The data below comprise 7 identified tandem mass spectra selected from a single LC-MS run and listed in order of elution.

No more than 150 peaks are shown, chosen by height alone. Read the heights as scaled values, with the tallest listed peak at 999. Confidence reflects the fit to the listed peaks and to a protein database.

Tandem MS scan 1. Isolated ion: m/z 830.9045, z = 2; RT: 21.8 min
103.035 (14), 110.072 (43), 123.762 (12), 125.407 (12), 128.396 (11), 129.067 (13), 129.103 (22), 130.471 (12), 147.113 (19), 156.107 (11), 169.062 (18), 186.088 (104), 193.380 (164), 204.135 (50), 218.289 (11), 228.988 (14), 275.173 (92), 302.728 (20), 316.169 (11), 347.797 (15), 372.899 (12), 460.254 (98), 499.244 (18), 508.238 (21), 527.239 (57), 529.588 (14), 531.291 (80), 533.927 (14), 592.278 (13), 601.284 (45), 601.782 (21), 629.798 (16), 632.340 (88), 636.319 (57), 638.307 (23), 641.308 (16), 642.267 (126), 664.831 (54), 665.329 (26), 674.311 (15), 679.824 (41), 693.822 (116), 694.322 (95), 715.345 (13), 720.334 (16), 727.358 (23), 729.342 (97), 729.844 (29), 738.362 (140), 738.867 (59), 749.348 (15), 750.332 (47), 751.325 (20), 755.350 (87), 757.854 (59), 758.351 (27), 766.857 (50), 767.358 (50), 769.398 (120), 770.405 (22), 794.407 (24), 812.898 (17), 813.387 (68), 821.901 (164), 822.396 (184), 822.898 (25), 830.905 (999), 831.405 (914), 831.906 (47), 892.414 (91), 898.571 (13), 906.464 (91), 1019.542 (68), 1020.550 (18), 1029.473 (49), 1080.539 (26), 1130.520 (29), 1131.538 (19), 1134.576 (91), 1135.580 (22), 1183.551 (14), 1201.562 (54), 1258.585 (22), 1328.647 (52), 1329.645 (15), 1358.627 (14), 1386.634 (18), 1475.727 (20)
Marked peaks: imm. H = 110.072, AG internal = 129.067, y1-H2O = 129.103, y1 = 147.113, b2-NH3 = 169.062, b2 = 186.088, y2 = 204.135, y3 = 275.173, y5 = 460.254, a5 = 499.244, b5 = 527.239, y6 = 531.291, b11-H2O++ = 592.278, b11++ = 601.284, b11++ isotope = 601.782, b12++ = 629.798, y7 = 632.340, y12++ = 636.319, b6 = 642.267, y13++ = 664.831, y13++ isotope = 665.329, b13++ = 693.822, b13++ isotope = 694.322, b14-H2O++ = 720.334, a7 = 727.358, b14++ = 729.342, b14++ isotope = 729.844, y14++ = 738.362, y14++ isotope = 738.867, b15-NH3++ = 749.348, b7 = 755.350, b15++ = 757.854, b15++ isotope = 758.351, y8 = 769.398, y8 isotope = 770.405, prec-H2O++ = 821.901, prec-NH3++ = 822.396, prec-NH3++ isotope = 822.898, prec++ = 830.905, prec++ isotope = 831.405, prec++ 2nd isotope = 831.906, b8 = 892.414, y9 = 906.464, y10 = 1019.542, y10 isotope = 1020.550, b9 = 1029.473, b10 = 1130.520, y11 = 1134.576, y11 isotope = 1135.580, b11-H2O = 1183.551, b11 = 1201.562, b12 = 1258.585, y13 = 1328.647, y13 isotope = 1329.645, b13 = 1386.634, y14 = 1475.727
Putative peptide: GQFGHDIHHTAGQAGK 0.99
Modified residues: none; Intensity explained: 86%; Protein match: Suprabasin (SBSN, Q6UWP8)

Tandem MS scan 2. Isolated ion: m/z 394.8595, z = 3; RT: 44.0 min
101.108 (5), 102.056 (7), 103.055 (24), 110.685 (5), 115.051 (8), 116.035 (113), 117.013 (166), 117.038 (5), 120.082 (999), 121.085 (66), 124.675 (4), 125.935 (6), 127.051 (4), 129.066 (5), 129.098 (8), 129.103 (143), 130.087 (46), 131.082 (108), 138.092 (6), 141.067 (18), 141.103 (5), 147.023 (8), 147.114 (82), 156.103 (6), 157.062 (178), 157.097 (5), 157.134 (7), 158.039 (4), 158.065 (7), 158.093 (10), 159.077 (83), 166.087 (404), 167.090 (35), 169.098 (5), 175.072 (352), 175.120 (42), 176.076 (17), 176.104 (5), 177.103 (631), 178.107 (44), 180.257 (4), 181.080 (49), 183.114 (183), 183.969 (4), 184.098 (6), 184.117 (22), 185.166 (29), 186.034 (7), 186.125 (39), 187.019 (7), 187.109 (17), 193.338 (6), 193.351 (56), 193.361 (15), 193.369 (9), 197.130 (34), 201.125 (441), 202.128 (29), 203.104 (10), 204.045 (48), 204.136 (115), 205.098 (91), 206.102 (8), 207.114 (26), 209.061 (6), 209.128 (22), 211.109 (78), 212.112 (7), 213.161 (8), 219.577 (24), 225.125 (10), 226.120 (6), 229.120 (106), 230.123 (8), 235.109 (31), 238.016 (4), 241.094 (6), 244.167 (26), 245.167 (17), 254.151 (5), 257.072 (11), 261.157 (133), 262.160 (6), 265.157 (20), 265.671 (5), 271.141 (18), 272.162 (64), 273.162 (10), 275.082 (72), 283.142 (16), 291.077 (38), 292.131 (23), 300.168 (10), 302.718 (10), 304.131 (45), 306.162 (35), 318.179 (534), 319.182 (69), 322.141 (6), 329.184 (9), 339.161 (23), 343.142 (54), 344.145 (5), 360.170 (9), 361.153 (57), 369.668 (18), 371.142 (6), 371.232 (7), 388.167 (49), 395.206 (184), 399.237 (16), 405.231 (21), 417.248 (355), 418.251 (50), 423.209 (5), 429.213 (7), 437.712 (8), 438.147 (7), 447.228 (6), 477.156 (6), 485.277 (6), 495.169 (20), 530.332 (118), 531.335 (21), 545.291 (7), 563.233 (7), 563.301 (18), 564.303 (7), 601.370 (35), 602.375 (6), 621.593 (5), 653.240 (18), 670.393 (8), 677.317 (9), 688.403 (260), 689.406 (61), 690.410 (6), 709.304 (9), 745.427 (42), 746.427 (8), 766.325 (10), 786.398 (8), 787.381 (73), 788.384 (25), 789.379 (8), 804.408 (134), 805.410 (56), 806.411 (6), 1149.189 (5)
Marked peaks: imm. K = 101.108, GG internal = 115.051, imm. F = 120.082, imm. F isotope = 121.085, y1-H2O = 129.103, y1-NH3 = 130.087, y3++ = 131.082, SA-H2O internal = 141.067, y1 = 147.114, VG internal = 157.097, SA internal = 159.077, IV-CO internal = 185.166, y2-H2O = 186.125, y2-NH3 = 187.109, y2 = 204.136, y5++ = 209.128, IV internal = 213.161, SAI-H2O internal = 254.151, y3 = 261.157, y3 isotope = 262.160, y6++ = 265.671, VGGG internal = 271.141, SAI internal = 272.162, SAI internal isotope = 273.162, y4-H2O = 300.168, y4 = 318.179, y4 isotope = 319.182, GSAI internal = 329.184, SAIV internal = 371.232, y5 = 417.248, y5 isotope = 418.251, b3 = 438.147, b4-H2O = 477.156, b4 = 495.169, y6 = 530.332, y6 isotope = 531.335, y7 = 601.370, y7 isotope = 602.375, b6 = 653.240, y8-H2O = 670.393, y8 = 688.403, y8 isotope = 689.406, y8 2nd isotope = 690.410, y9 = 745.427, y9 isotope = 746.427, b7 = 766.325
Putative peptide: [+43.0058]-FSC[+57.0215]GSAIVGGGK 0.99
Modified residues: carbamylation on the N-terminus and carbamidomethylation on C3; Intensity explained: 44%; Protein match: Keratin, type II cytoskeletal 4 (KRT4, P19013)

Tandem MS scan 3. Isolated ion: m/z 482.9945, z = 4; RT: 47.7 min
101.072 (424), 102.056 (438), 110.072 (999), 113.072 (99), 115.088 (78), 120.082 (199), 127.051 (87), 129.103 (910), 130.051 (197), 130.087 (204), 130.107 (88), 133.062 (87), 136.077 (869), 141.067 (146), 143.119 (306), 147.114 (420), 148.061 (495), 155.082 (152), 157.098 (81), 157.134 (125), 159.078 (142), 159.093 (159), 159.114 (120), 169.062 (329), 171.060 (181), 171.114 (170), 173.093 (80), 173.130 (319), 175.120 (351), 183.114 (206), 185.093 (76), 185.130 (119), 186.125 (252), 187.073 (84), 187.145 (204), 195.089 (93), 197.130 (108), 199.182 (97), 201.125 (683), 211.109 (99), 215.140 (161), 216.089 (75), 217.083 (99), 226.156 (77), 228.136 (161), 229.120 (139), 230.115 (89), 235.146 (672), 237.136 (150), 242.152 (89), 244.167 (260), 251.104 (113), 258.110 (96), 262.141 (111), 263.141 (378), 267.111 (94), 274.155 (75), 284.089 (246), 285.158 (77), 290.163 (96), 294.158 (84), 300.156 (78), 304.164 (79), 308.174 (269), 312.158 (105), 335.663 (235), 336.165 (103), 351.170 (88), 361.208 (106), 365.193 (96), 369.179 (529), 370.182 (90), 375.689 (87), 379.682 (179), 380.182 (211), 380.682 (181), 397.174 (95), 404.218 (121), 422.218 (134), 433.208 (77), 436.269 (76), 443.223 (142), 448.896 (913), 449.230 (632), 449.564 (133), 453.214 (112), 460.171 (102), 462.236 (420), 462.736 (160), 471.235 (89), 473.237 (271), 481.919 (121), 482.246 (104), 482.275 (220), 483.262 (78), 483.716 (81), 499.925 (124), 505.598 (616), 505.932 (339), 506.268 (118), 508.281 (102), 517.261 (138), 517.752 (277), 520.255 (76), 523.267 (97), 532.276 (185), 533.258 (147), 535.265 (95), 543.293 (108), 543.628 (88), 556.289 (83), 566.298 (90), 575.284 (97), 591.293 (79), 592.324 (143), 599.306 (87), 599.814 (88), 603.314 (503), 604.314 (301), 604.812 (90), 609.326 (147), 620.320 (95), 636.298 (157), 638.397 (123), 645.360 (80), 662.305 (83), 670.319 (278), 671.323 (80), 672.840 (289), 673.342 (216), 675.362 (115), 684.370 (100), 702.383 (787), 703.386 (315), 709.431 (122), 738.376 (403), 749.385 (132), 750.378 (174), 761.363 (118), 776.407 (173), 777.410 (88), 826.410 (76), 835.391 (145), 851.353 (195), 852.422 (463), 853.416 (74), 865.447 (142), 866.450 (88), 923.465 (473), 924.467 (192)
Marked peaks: imm. Q = 101.072, a1 = 102.056, imm. H = 110.072, y1-H2O = 130.051, y1 = 148.061, a2 = 159.078, b2-H2O = 169.062, b2 = 187.073, EAG internal = 258.110, b3-H2O = 284.089, GVQ internal = 285.158, VHG internal = 294.158, DIA internal = 300.156, AVH internal = 308.174, y6++ = 335.663, y6++ isotope = 336.165, AVHG internal = 365.193, b4-H2O = 397.174, y4 = 404.218, HGVQ internal = 422.218, y13+++ = 448.896, y13+++ isotope = 449.230, y13+++ 2nd isotope = 449.564, y9++ = 462.236, y9++ isotope = 462.736, y15+++ = 505.598, y15+++ isotope = 505.932, y15+++ 2nd isotope = 506.268, y10-H2O++ = 517.261, y10-NH3++ = 517.752, PGVHE internal = 520.255, y5 = 533.258, y16+++ = 543.293, y16+++ isotope = 543.628, PGVHEA internal = 591.293, y6 = 670.319, y6 isotope = 671.323, y13++ = 672.840, y13++ isotope = 673.342, y15-NH3++ = 749.385, b8-H2O = 761.363, y8 = 826.410, y9 = 923.465, y9 isotope = 924.467
Putative peptide: EGDIAVHGVQPGVHEAGKE 0.90
Modified residues: none; Intensity explained: 36%; Protein match: Suprabasin (SBSN, Q6UWP8)

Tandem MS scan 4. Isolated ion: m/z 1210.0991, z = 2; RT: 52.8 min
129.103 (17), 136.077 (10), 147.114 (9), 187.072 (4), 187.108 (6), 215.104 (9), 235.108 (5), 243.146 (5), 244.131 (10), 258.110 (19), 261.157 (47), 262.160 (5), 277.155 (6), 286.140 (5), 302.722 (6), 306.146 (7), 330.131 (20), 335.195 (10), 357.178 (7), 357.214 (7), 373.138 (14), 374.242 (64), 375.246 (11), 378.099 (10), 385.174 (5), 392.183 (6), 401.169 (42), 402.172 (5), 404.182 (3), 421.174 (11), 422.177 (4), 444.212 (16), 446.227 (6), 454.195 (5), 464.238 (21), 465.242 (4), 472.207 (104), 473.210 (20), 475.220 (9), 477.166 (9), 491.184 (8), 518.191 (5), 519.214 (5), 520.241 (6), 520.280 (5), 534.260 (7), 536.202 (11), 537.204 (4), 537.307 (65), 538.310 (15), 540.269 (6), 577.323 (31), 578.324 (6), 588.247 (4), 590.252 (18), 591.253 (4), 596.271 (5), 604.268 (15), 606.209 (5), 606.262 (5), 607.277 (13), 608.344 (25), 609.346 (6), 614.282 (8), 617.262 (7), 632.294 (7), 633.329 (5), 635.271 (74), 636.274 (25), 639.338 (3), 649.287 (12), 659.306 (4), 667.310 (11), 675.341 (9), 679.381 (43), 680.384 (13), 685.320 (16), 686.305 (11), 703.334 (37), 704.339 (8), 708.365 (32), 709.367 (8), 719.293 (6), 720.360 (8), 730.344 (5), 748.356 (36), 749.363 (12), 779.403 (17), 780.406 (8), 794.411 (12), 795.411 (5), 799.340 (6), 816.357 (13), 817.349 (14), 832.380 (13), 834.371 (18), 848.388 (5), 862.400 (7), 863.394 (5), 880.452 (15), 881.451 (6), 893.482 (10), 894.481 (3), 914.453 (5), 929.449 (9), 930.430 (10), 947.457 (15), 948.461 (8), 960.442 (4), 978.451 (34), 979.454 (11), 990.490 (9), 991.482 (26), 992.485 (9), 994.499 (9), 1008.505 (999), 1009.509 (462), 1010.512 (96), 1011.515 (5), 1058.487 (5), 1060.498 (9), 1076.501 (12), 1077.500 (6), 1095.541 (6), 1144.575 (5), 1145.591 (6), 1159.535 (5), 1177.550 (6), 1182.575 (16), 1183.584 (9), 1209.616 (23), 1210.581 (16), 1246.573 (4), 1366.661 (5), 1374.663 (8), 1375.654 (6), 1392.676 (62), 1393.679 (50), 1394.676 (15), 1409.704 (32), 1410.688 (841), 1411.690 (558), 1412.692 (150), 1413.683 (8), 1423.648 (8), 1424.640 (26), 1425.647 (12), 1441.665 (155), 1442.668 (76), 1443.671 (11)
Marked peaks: y1-H2O = 129.103, y1 = 147.114, y3 = 335.195, ELN internal = 357.178, KEV internal = 357.214, STNT internal = 404.182, y4-H2O = 446.227, y4 = 464.238, y4 isotope = 465.242, y5 = 577.323, y5 isotope = 578.324, y6 = 708.365, y6 isotope = 709.367, y7 = 779.403, y7 isotope = 780.406, y8 = 880.452, y8 isotope = 881.451, y9 = 994.499, y10 = 1095.541, y11 = 1182.575, y11 isotope = 1183.584, y13-H2O = 1392.676, y13-H2O isotope = 1393.679, y13-H2O 2nd isotope = 1394.676, y13 = 1410.688, y13 isotope = 1411.690, y13 2nd isotope = 1412.692
Putative peptide: HTKSAELNKEVSTNTAMIQ[+0.9840]TSK 0.90
Modified residues: deamidation on Q19; Intensity explained: 36%; Protein match: Keratin, type I cytoskeletal 13 (KRT13, P13646)

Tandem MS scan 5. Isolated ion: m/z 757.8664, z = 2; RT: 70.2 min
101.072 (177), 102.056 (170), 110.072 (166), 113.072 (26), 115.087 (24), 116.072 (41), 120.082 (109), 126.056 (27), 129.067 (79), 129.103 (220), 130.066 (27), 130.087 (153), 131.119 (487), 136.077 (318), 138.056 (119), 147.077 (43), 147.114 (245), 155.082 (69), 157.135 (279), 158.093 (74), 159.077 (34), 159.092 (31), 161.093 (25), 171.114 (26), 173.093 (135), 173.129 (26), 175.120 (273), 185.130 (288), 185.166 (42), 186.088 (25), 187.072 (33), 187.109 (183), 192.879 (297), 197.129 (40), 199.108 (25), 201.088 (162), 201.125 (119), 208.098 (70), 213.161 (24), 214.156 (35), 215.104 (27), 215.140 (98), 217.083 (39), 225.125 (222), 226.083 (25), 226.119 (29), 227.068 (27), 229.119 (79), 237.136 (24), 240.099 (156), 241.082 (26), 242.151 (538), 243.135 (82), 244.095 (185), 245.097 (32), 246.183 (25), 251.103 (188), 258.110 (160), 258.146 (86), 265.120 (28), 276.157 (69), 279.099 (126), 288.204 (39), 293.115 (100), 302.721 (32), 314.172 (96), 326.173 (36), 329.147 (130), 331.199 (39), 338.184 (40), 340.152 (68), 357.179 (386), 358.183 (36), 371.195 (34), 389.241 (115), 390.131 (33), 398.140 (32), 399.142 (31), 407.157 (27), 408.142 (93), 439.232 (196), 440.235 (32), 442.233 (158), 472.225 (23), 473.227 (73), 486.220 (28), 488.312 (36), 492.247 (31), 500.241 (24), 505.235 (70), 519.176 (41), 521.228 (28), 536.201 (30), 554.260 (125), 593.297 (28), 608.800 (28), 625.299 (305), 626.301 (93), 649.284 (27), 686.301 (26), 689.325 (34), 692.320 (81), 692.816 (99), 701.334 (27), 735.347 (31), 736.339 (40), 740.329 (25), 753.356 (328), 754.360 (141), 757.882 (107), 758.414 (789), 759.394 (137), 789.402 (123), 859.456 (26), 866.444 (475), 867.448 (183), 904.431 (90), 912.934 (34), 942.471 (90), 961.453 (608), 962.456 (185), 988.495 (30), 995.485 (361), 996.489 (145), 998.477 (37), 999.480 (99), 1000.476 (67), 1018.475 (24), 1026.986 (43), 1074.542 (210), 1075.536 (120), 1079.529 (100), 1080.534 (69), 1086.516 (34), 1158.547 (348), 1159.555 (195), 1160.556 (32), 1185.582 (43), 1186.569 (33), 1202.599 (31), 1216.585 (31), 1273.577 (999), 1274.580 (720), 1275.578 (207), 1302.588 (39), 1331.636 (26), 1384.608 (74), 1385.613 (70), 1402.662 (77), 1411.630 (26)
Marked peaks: imm. Q = 101.072, imm. E = 102.056, imm. Y = 136.077, y1-NH3 = 158.093, AD-CO internal = 159.077, y1 = 175.120, AD internal = 187.072, a2 = 214.156, EL-CO internal = 215.140, DT internal = 217.083, b2-NH3 = 225.125, b2 = 242.151, EL internal = 243.135, QD internal = 244.095, QD internal isotope = 245.097, DY-CO internal = 251.103, TY internal = 265.120, DY internal = 279.099, YE internal = 293.115, y2 = 338.184, b3-NH3 = 340.152, b3 = 357.179, b3 isotope = 358.183, ELQ internal = 371.195, DYE-H2O internal = 390.131, QDY internal = 407.157, DYE internal = 408.142, y3 = 439.232, y3 isotope = 440.235, DYEL internal = 521.228, QDYE internal = 536.201, y4 = 554.260, y5 = 625.299, y5 isotope = 626.301, b5 = 649.284, y11-H2O++ = 692.320, y11-H2O++ isotope = 692.816, y6-H2O = 735.347, y6 = 753.356, y6 isotope = 754.360, y7 = 866.444, y7 isotope = 867.448, y8 = 995.485, y8 isotope = 996.489, y9 = 1158.547, y9 isotope = 1159.555, y9 2nd isotope = 1160.556, y10 = 1273.577, y10 isotope = 1274.580, y10 2nd isotope = 1275.578, y11-NH3 = 1384.608, y11-NH3 isotope = 1385.613
Putative peptide: LQDYELQADTYR 0.99
Modified residues: none; Intensity explained: 50%; Protein match: Envoplakin (EVPL, Q92817)
Apparently also in the isolation window: IAEQLGDGDEVIEK (2+), giving y1 = 147.114, b2 = 185.130, y2 = 276.157, b3 = 314.172, y3 = 389.241, b4 = 442.233, y4 = 488.312, y7 = 789.402, y8 = 904.431, y9 = 961.453, y10 = 1074.542, y11 = 1202.599, y12 = 1331.636

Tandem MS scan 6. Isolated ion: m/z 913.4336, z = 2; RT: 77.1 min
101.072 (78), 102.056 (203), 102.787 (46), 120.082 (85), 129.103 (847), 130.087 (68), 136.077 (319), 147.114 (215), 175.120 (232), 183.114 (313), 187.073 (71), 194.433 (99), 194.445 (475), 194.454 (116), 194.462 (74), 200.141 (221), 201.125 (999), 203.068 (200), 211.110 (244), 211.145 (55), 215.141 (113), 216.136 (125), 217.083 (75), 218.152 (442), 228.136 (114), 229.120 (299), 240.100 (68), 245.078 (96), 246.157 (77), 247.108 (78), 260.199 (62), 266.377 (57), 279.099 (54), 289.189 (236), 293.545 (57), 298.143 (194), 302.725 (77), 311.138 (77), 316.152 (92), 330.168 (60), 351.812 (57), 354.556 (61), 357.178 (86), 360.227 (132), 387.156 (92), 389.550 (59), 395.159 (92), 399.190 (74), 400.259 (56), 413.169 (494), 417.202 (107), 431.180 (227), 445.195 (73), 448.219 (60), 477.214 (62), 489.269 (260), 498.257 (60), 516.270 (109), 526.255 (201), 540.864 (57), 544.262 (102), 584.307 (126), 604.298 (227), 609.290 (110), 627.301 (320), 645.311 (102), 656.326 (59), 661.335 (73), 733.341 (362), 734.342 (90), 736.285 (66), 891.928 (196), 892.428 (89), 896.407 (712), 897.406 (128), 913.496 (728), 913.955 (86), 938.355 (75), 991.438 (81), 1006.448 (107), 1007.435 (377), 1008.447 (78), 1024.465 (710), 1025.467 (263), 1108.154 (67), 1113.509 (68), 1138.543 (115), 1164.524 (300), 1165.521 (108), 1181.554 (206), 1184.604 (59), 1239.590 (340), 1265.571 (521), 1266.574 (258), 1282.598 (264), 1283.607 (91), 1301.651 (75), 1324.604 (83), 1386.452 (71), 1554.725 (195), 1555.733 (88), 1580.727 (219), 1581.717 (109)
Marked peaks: imm. Q = 101.072, a1 = 102.056, imm. Y = 136.077, y2-H2O = 200.141, a2 = 201.125, SD internal = 203.068, b2-H2O = 211.110, LT internal = 215.141, ED-CO internal = 217.083, y2 = 218.152, b2 = 229.120, ED internal = 245.078, y3 = 289.189, b3-H2O = 298.143, b3 = 316.152, DLT internal = 330.168, y4 = 360.227, DEAA internal = 387.156, b4-H2O = 413.169, SDLT internal = 417.202, b4 = 431.180, y5 = 489.269, a5 = 516.270, b5-H2O = 526.255, b5 = 544.262, y6 = 604.298, b6-H2O = 627.301, b6 = 645.311, y7 = 733.341, y7 isotope = 734.342, y8 = 896.407, y8 isotope = 897.406, y9-H2O = 1006.448, y9-NH3 = 1007.435, y9 = 1024.465, y9 isotope = 1025.467, y10-NH3 = 1164.524, y10-NH3 isotope = 1165.521, y10 = 1181.554, y11-NH3 = 1265.571, y11-NH3 isotope = 1266.574, y11 = 1282.598, y11 isotope = 1283.607, y14-NH3 = 1580.727
Putative peptide: EVSDLTR[+0.9840]QYEDEAAKA 0.99
Modified residues: citrullination on R7; Intensity explained: 60%; Protein match: Periplakin (PPL, O60437)

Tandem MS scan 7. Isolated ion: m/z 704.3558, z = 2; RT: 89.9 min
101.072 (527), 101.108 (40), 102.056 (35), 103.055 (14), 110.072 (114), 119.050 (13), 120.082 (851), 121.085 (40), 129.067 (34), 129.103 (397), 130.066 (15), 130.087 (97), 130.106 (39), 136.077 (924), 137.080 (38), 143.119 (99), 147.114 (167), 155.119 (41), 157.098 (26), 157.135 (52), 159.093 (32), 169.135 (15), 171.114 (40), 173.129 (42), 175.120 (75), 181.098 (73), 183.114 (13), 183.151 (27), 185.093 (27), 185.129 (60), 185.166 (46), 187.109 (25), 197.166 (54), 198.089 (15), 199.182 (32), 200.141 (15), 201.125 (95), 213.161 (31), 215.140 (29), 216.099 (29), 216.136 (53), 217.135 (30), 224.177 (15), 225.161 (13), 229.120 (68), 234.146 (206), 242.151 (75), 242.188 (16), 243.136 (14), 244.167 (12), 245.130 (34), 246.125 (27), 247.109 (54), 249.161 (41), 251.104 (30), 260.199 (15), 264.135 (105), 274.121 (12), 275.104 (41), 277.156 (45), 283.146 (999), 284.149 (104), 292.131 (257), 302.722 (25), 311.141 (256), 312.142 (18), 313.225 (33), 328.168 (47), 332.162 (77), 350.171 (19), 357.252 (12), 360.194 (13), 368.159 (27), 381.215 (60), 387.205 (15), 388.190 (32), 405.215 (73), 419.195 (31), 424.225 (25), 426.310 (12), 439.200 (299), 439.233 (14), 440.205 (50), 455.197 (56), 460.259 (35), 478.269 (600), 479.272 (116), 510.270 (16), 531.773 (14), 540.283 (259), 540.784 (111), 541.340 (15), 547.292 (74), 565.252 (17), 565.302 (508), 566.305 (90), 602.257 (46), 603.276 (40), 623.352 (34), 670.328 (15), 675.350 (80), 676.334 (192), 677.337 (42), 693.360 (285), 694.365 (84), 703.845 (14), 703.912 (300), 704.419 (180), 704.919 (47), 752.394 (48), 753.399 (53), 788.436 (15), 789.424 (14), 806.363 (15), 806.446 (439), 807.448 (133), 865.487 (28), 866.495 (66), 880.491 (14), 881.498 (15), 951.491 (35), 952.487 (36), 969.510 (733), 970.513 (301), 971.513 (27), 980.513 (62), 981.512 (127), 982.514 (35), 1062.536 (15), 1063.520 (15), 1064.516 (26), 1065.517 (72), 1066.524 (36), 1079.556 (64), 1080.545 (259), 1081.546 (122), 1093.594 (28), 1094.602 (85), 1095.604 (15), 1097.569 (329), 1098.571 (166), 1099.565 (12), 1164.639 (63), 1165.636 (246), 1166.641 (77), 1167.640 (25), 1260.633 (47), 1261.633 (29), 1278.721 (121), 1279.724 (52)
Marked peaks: imm. Q = 101.072, imm. K = 101.108, imm. F = 120.082, imm. F isotope = 121.085, y1-H2O = 129.103, y1-NH3 = 130.087, y1-H2O isotope = 130.106, imm. Y = 136.077, imm. Y isotope = 137.080, y1 = 147.114, SP-CO internal = 157.098, SP internal = 185.093, QS-H2O internal = 198.089, QS internal = 216.099, y2-H2O = 216.136, PF-CO internal = 217.135, y2 = 234.146, LQ internal = 242.151, PF internal = 245.130, YL-CO internal = 249.161, YQ-CO internal = 264.135, YL internal = 277.156, a2 = 283.146, a2 isotope = 284.149, YQ internal = 292.131, b2 = 311.141, b2 isotope = 312.142, SPF internal = 332.162, y3 = 381.215, QYL internal = 405.215, SPFS internal = 419.195, b3 = 439.200, b3 isotope = 440.205, YQY internal = 455.197, y4-H2O = 460.259, y4 = 478.269, y4 isotope = 479.272, y9-H2O++ = 540.283, y9-H2O++ isotope = 540.784, y5-H2O = 547.292, y5 = 565.302, y5 isotope = 566.305, y6-H2O = 675.350, y6-NH3 = 676.334, y6-NH3 isotope = 677.337, y6 = 693.360, y6 isotope = 694.365, y7-H2O = 788.436, y7-NH3 = 789.424, y7 = 806.446, y7 isotope = 807.448, y8-H2O = 951.491, y8-NH3 = 952.487, y8 = 969.510, y8 isotope = 970.513, y8 2nd isotope = 971.513, y9-H2O = 1079.556, y9-NH3 = 1080.545, y9-NH3 isotope = 1081.546, y9 = 1097.569, y9 isotope = 1098.571, y9 2nd isotope = 1099.565, y10 = 1260.633, y10 isotope = 1261.633
Putative peptide: FYQYLQSPFSK 0.99
Modified residues: none; Intensity explained: 75%; Protein match: Protein LEG1 homolog (LEG1, Q6P5S2)
Apparently also in the isolation window: KLALDIEIATYR (2+), giving y1 = 175.120, b2 = 242.188, b3 = 313.225, b4 = 426.310, y3 = 439.233, y4 = 510.270, b5 = 541.340, y5 = 623.352, y6 = 752.394, y7 = 865.487, y8 = 980.513, y9 = 1093.594, y10 = 1164.639

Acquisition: Source species: Homo sapiens. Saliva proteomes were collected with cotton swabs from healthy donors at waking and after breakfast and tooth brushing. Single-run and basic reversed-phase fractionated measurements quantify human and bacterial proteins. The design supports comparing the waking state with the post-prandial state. Experimental condition: material: saliva; clinical group: healthy; fraction: 8. These are HCD spectra.